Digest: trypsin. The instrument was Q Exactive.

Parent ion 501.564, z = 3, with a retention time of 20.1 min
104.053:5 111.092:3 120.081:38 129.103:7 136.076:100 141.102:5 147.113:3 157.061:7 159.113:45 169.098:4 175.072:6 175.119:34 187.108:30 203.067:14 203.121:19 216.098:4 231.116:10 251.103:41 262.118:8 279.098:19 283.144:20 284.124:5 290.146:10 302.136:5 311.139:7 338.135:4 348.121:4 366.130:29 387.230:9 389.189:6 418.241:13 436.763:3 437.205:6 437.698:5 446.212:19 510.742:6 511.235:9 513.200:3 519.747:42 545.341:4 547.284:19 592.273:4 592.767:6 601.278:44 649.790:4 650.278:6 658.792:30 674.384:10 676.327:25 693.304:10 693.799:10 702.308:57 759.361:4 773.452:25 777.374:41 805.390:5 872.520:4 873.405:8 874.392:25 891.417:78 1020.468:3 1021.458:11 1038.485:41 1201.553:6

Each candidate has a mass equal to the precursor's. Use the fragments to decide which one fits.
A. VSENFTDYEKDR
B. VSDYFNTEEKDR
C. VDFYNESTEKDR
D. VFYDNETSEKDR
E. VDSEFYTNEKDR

Select B (VSDYFNTEEKDR). b and y ions matched: 7 for A, 17 for B, 5 for C, 5 for D and 8 for E.

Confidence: almost certain, 99%
What each peak is: 120.08 (immonium F) | 136.08 (immonium Y) | 159.11 (a2) | 169.10 (b2-H2O) | 175.07 (internal SD-CO) | 175.12 (y1) | 187.11 (b2) | 203.07 (internal SD) | 216.10 (internal NT) | 251.10 (internal DY-CO) | 262.12 (internal FN) | 279.10 (internal DY) | 283.14 (internal YF-CO) | 284.12 (b3-H2O) | 290.15 (y2) | 302.14 (b3) | 311.14 (internal YF) | 348.12 (internal SDY-H2O) | 366.13 (internal SDY) | 389.19 (y6++) | 418.24 (y3) | 437.21 (y7-H2O++) | 437.70 (y7-NH3++) | 446.21 (y7++) | 510.74 (y8-H2O++) | 511.24 (y8-NH3++) | 513.20 (internal SDYF) | 519.75 (y8++) | 547.28 (y4) | 592.27 (y9-H2O++) | 592.77 (y9-NH3++) | 601.28 (y9++) | 649.79 (y10-H2O++) | 650.28 (y10-NH3++) | 658.79 (y10++) | 676.33 (y5) | 693.30 (y11-H2O++) | 693.80 (y11-NH3++) | 702.31 (y11++) | 759.36 (y6-H2O) | 777.37 (y6) | 873.41 (y7-H2O) | 874.39 (y7-NH3) | 891.42 (y7) | 1020.47 (y8-H2O) | 1021.46 (y8-NH3) | 1038.49 (y8) | 1201.55 (y9)
Likely co-fragmented peptide: MVVEELKR/2 at m/z 502.28, with 231.12 (b2) | 545.34 (y4) | 674.38 (y5) | 773.45 (y6) | 872.52 (y7)